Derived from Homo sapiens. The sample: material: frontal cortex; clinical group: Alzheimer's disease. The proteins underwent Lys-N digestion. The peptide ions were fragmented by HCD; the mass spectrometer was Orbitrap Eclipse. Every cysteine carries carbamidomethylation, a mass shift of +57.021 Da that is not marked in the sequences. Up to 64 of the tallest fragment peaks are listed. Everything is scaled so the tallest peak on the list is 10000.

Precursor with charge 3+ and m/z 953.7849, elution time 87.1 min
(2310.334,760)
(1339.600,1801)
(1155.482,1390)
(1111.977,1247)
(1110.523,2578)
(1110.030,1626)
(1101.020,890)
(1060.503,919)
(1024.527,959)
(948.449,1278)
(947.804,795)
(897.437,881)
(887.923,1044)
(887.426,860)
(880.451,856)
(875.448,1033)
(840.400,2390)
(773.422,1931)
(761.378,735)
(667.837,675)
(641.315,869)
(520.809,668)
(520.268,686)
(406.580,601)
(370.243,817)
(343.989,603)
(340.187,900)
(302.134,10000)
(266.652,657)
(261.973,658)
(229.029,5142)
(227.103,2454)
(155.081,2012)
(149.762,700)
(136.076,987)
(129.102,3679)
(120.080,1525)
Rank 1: KTPHCFLTDQGAAQFAAAM(+15.99)GVPEIPGE
Probability correct: 60%
Ions assigned: F immonium (120.080); y3 (302.134); internal-PEI (340.187); y6 (641.315); b16 2+ (887.426); b16 2+ iso1 (887.923); b20 2+ (1060.503); b21-H2O 2+ (1101.020); b21 2+ (1110.030); b21 2+ iso1 (1110.523); b12-NH3 (1339.600)